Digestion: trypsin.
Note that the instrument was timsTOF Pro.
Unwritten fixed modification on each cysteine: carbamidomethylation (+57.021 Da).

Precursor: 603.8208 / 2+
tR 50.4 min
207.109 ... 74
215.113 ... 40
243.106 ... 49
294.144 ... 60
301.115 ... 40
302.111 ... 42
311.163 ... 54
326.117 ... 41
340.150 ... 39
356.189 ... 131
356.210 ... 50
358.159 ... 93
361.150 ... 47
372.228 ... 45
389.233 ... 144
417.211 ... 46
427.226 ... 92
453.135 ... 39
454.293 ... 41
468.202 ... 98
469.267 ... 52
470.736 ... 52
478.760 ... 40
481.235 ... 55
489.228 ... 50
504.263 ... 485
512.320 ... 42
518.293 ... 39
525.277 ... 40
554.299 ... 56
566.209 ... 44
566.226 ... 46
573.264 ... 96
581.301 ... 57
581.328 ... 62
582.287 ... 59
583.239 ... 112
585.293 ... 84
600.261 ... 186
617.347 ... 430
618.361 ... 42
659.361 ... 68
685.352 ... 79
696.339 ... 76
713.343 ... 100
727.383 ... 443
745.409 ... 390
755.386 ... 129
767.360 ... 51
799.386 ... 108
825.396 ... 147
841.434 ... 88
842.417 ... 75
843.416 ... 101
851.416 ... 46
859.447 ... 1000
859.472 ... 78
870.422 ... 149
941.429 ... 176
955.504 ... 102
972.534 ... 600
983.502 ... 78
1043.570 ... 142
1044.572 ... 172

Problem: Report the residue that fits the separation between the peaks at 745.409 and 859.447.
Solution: The distance between the peaks is 114.038, which fits the residue mass of asparagine (N), 114.043.

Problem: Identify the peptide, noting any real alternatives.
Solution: YALNQIDEIK
Certainty: secure, 99%

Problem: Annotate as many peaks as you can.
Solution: 207.109 [a2]; 215.113 [int. NQ-CO]; 243.106 [int. NQ]; 340.150 [int. IDE-H2O]; 356.189 [int. LNQ]; 358.159 [int. IDE]; 389.233 [y3]; 427.226 [int. ALNQ]; 504.263 [y4]; 573.264 [b5-NH3]; 617.347 [y5]; 745.409 [y6]; 841.434 [y7-H2O]; 842.417 [y7-NH3]; 859.447 [y7]; 955.504 [y8-NH3]; 972.534 [y8]; 1043.570 [y9]; 1044.572 [y9 isotope]

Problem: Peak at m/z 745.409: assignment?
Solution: m/z 745.409, ion y6, the last 6 residues (QIDEIK), charge 1+.

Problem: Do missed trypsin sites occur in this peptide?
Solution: Missed cleavages: none.

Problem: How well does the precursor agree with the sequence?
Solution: Theoretical m/z = 603.8219, thus error = -1.8 ppm.